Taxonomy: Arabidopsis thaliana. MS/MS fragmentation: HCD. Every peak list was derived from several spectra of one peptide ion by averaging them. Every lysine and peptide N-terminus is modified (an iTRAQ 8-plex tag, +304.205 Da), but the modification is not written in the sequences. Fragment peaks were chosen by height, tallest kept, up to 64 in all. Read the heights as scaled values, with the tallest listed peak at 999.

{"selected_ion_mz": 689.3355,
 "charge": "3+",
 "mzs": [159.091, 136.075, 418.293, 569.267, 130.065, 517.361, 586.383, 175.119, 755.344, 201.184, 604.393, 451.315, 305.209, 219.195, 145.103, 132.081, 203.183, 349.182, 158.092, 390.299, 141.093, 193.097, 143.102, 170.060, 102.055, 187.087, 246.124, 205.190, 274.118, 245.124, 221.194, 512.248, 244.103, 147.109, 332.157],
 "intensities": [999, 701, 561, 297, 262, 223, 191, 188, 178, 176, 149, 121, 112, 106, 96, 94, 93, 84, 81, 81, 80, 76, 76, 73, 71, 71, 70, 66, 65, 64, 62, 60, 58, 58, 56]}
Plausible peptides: {"LVSWYDNEWGYSSR": "confident, 99%"}
Elemental formula: C88[13C]7H132N23[15N]O28; Calculated mass: 2064.9848 Da; Bonds covered: 8 of 13
Peaks accounted for:
102.055	imm E
136.075	imm Y
158.092	y1-NH3
159.091	imm W
175.119	y1
244.103	internal WG
245.124	y2-NH3
246.124	internal SW-CO
274.118	internal SW
305.209	intact tag
332.157	y3-NH3
349.182	y3
390.299	a1
418.293	b1
512.248	y4
517.361	b2
569.267	y5
586.383	b3-H2O
604.393	b3
755.344	y6